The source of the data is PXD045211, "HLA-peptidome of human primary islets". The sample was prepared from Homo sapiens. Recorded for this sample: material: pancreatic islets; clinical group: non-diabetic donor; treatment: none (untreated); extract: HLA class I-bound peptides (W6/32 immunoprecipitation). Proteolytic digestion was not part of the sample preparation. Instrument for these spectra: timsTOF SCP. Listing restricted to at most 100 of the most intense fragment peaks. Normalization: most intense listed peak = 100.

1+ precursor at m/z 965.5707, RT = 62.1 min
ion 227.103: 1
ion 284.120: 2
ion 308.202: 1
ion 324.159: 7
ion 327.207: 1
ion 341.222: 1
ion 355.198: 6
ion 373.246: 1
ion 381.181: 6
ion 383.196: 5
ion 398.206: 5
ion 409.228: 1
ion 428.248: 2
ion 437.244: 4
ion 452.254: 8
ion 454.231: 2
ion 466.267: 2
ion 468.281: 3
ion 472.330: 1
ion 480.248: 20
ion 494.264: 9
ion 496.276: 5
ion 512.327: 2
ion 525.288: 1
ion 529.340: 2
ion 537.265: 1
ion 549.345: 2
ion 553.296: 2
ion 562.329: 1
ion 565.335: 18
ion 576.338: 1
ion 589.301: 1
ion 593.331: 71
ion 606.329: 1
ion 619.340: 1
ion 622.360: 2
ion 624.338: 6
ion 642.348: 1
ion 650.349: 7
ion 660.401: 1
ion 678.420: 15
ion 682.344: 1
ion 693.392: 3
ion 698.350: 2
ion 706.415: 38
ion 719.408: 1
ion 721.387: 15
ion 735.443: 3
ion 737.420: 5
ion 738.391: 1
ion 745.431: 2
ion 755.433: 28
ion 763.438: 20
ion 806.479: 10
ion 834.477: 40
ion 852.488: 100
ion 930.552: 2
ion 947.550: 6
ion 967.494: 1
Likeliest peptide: LPPEGVLGAL (confidence 0.99)
Formula: C45H76N10O13 | Calculated monoisotopic mass: 964.5593 Da | Precursor mass error: +4.2 ppm | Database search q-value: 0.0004 | Observed mass: 964.563 Da | Stretches of unproven order: none
Peaks accounted for: 373.246 -> y4+; 529.340 -> y6+; 755.433 -> y8+; 852.488 -> y9+; 308.202 -> b3+; 437.244 -> b4+; 494.264 -> b5+; 593.331 -> b6+; 706.415 -> b7+; 763.438 -> b8+; 834.477 -> b9+; 737.420 -> y8-H2O+; 745.431 -> b8-H2O+; 466.267 -> a5+; 565.335 -> a6+; 678.420 -> a7+; 735.443 -> a8+; 806.479 -> a9+; 947.550 -> prec-H2O+; 227.103 -> PE internal; 324.159 -> PPE internal; 327.207 -> GVLG internal; 341.222 -> VLGA internal; 381.181 -> PPEG internal; 383.196 -> PEGV internal; 480.248 -> PPEGV internal; 496.276 -> PEGVL internal; 553.296 -> PEGVLG internal